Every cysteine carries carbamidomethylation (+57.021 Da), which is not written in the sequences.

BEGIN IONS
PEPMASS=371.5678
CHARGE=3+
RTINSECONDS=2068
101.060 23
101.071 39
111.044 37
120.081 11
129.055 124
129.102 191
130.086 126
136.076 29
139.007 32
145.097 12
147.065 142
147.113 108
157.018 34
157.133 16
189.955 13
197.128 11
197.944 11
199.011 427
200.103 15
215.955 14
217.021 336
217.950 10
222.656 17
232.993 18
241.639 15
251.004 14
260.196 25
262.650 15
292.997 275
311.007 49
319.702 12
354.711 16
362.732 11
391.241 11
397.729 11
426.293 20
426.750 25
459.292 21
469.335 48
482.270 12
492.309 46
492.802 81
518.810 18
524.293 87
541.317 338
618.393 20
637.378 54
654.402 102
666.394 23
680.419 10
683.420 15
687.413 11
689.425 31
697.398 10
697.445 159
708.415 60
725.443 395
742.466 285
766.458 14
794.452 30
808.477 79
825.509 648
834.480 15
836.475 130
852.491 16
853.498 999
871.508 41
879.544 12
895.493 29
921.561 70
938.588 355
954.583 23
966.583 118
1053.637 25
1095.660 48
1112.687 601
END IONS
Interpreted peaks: 147.113 y1+ +K | 260.196 y2+ +L | 459.292 y4+ +AQ | 426.293 b3+ +RIR | 541.317 b4+ +D | 654.402 b5+ +L | 725.443 b6+ +A | 853.498 b7+ +Q | 966.583 b8+ +L | 129.102 y1-H2O+ | 130.086 y1-NH3+ | 524.293 b4-NH3+ | 262.650 b4-NH3++ | 637.378 b5-NH3+ | 708.415 b6-NH3+ | 354.711 b6-NH3++ | 836.475 b7-NH3+ | 697.445 a6+ | 825.509 a7+ | 938.588 a8+ | 1112.687 prec+ | 200.103 AQ internal | 101.071 immonium Q
Proposed sequence: RIRDLAQLK [almost certain]
Mods: none; Chemical formula: C48H89N17O13; Matched intensity: 63%; Backbone bonds with an ion: 6 of 8; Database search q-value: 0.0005; Source protein: Signal transducer and activator of transcription 6 (STAT6, P42226); Location: 605-613; Organism: Homo sapiens; Observed mass: 1111.682 Da

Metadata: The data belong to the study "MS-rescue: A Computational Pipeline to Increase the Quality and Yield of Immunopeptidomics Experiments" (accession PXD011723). The specimen is from Homo sapiens. Detergent lysis, W6/32 anti-HLA class I immunoprecipitation, acid elution, reversed-phase prefractionation pooled into two fractions (odd/even), nano-UPLC-MS/MS on Orbitrap Fusion Lumos, unspecific cleavage, label-free. There was no protease digestion in this experiment. The instrument used was Orbitrap Fusion Lumos.